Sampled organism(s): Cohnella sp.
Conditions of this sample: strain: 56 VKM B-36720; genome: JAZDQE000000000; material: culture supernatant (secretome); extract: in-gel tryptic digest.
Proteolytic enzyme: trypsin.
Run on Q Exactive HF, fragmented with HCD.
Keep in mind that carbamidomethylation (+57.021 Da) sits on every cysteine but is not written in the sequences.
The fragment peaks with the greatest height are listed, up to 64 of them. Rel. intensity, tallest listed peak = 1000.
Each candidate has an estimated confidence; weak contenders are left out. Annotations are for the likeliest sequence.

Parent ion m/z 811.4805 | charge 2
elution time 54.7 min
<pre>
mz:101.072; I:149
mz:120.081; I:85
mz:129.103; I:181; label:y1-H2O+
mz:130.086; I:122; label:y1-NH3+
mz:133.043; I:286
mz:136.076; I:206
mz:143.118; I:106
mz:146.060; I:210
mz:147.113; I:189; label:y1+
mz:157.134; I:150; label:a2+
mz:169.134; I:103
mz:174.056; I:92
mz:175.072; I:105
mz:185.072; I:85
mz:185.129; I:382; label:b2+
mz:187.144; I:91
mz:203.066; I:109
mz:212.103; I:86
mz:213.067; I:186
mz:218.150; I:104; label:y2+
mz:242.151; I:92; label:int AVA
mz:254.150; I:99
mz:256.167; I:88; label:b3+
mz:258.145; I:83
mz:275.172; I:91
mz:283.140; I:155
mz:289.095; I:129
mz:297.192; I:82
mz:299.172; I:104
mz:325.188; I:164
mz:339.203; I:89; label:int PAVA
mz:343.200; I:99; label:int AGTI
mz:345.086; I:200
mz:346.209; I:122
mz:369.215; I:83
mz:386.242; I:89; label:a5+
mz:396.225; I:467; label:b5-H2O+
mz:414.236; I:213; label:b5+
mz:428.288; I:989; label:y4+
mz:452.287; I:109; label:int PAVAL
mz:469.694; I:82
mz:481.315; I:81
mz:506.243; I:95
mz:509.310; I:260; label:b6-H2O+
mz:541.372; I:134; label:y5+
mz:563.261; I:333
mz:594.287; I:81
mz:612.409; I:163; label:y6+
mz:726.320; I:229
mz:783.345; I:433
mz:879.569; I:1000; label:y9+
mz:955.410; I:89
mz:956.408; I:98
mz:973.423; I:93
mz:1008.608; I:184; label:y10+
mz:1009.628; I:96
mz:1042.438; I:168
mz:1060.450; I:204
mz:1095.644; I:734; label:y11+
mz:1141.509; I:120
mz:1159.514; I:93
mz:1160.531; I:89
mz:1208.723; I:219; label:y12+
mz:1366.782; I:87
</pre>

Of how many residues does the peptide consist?
It contains 17 residues.

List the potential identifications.
LAAGTISEPAVALPLAK
Reliability: 99%
Other possibilities: none found

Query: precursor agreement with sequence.
The calculated value is m/z 811.4798, and the resulting error is +0.9 ppm.

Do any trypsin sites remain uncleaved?
Count: 0.

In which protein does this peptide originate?
NAD(P)/FAD-dependent oxidoreductase (KB449_34315, A0ABT6TT95, Cohnella hashimotonis), residues 50 to 66.